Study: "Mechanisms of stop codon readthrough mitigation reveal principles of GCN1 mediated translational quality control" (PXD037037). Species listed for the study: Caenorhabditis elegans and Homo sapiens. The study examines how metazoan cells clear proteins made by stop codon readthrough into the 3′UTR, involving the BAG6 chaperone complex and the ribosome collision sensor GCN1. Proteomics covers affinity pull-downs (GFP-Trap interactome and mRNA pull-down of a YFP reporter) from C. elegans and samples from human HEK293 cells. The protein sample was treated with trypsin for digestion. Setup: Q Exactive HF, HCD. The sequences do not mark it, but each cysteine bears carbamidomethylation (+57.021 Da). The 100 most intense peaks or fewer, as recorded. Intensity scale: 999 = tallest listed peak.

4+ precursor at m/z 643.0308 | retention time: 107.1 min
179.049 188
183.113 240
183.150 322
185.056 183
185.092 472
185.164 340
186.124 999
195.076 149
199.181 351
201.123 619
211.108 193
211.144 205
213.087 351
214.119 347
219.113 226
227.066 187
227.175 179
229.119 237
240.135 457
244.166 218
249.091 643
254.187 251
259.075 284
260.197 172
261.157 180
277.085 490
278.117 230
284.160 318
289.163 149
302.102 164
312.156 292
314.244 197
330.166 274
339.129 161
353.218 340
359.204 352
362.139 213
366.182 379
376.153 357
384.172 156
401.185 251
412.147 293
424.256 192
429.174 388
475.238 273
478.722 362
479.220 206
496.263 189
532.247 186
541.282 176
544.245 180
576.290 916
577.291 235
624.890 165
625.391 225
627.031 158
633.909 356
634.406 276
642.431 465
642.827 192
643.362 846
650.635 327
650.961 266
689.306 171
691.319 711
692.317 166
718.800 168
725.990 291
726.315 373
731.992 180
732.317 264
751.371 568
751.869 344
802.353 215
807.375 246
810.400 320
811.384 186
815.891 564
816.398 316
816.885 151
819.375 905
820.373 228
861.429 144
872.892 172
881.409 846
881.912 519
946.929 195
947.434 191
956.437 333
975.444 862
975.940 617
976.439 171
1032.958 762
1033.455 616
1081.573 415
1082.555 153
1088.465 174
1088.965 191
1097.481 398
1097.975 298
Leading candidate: M[+15.9949]EVEDGMMEFREIHQDTWNR - firm
Elemental formula: C107H161N31O37S3
Mass error: +4.2 ppm
Cleavages seen: 14 of 19
Taxon: Caenorhabditis elegans
Measured neutral mass: 2568.094 Da
Stretches of unproven order: M1-E2, F10-I13, N19-R20
Fragment annotation: 289.163: y2+, 475.238: y3+, 576.290: y4+, 691.319: y5+, 819.375: y6+, 956.437: y7+, 478.722: y7++, 751.371: y11++, 815.891: y12++, 881.409: y13++, 946.929: y14++, 975.444: y15++, 650.635: y15+++, 1032.958: y16++, 1097.481: y17++, 731.992: y17+++, 277.085: b2+, 376.153: b3+, 802.353: y6-NH3+, 401.185: y6-H2O++, 807.375: y12-NH3++, 872.892: y13-NH3++, 1088.465: y17-H2O++, 213.087: b2-CH4SO+, 259.075: b2-H2O+, 312.156: b3-CH4SO+, 249.091: a2+, 627.031: prec-CH4SO++++, 201.123: EV-CO internal, 211.108: EV-H2O internal, 229.119: EV internal, 302.102: EDG internal, 479.220: y7++ isotope, 577.291: y4+ isotope, 692.317: y5+ isotope, 751.869: y11++ isotope, 816.398: y12++ isotope, 820.373: y6+ isotope, 881.912: y13++ isotope, 947.434: y14++ isotope, 975.940: y15++ isotope, 976.439: y15++ 2nd isotope, 1033.455: y16++ isotope, 1088.965: y17-H2O++ isotope, 1097.975: y17++ isotope